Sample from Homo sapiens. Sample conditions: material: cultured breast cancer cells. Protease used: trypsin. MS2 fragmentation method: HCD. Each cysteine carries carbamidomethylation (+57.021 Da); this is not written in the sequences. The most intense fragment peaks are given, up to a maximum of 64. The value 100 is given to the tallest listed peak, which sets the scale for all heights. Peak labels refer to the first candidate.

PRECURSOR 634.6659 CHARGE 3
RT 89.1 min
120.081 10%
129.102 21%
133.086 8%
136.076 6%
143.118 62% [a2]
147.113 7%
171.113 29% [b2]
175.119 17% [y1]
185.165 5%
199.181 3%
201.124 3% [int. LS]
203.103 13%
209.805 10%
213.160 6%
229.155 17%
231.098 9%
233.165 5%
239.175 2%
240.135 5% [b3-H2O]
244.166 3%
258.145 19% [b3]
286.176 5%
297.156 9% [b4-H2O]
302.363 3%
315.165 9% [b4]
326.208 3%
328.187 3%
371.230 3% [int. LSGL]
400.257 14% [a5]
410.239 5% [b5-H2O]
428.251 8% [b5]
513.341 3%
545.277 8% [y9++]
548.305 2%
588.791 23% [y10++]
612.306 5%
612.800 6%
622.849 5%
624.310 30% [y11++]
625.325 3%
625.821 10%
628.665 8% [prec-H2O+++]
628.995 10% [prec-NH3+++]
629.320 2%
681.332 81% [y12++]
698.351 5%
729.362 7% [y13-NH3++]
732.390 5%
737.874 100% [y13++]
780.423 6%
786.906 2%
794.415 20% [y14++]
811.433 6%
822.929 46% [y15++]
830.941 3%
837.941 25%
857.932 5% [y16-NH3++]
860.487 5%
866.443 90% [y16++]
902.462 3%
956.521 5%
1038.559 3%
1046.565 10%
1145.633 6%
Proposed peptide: GLSGLLNASGGSWRELER
Confidence: 99%
Modified residues: none; Calculated mass: 1900.9755 Da; Precursor mass error: +0.2 ppm; Bonds covered: 9 of 17; Source protein: Leucine repeat adapter protein 25 (FAM89B, Q8N5H3); Observed mass: 1900.976 Da; Stretches of unproven order: G1-L2, G10-E17